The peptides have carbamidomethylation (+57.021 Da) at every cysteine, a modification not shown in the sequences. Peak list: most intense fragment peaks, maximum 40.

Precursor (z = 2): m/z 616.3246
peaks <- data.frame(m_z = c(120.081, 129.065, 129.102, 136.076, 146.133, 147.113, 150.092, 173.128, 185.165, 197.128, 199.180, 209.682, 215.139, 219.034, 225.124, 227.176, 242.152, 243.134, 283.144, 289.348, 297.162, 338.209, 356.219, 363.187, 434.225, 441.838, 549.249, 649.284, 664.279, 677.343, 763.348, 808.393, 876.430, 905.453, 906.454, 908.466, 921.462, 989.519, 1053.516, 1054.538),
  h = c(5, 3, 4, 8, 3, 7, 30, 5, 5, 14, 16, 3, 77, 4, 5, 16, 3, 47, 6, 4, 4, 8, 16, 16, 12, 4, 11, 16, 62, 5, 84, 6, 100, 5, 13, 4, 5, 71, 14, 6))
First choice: EIILVDDASEK - high
Molecular formula: C53H90N12O21 | Precursor error: +0.2 ppm | Observed mass: 1230.635 Da | Order taken from the database: E1-I2, S9-E10
Peak identities:
* 129.102 = y1-H2O
* 147.113 = y1
* 199.180 = II-CO internal
* 215.139 = a2
* 225.124 = b2-H2O
* 227.176 = II internal
* 243.134 = b2
* 338.209 = b3-H2O
* 356.219 = b3
* 363.187 = y3
* 434.225 = y4
* 549.249 = y5
* 664.279 = y6
* 763.348 = y7
* 876.430 = y8
* 989.519 = y9

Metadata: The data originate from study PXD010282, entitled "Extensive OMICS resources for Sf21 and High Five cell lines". Species in the dataset: Spodoptera frugiperda and Trichoplusia ni. Experimental condition: strain: High Five; material: cells; extract: tryptic peptides, high pH reversed-phase prefractionated; method: MaxQuant Andromeda peak list, HCD FTMS. Enzyme used for proteolysis: trypsin. Processing: isotope clusters collapsed and converted to charge 1; other peaks left as measured.